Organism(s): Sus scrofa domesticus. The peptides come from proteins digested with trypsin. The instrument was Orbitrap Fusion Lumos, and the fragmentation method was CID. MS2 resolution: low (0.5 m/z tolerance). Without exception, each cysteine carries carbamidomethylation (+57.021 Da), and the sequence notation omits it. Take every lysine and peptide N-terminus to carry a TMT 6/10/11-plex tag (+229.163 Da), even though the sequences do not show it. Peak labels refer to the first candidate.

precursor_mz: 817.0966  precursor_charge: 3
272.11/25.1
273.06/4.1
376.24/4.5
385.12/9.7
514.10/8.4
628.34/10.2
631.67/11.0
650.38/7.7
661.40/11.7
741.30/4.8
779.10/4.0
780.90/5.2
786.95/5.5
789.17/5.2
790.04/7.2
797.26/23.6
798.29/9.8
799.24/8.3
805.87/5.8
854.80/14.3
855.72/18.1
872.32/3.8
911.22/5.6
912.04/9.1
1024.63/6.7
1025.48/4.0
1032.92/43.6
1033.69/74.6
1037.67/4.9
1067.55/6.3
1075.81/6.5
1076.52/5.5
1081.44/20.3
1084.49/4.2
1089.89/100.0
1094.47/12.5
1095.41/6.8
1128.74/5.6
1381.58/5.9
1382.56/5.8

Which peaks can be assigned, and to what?
272.11 y2+
385.12 y3+
514.10 y4+
628.34 y5+
650.38 b4+
661.40 b10++
741.30 y6+
797.26 b5+
798.29 b5+ iso1
854.80 b13++
872.32 y7+
1032.92 b16++
1076.52 b8-H2O+
1089.89 b17++
1094.47 b8+
1095.41 b8+ iso1

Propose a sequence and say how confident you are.
DFASFPSINLQQMLNEIPR (confident, 99%)

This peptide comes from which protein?
KDEL motif-containing protein 2 (POGLUT3, F1SV18), residues 167 to 185 (not unique: other genes encoding it, 3).

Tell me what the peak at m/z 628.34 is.
Identity of m/z 628.34: y5+ - the last 5 residues (NEIPR), charge 1+.

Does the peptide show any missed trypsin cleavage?
None present.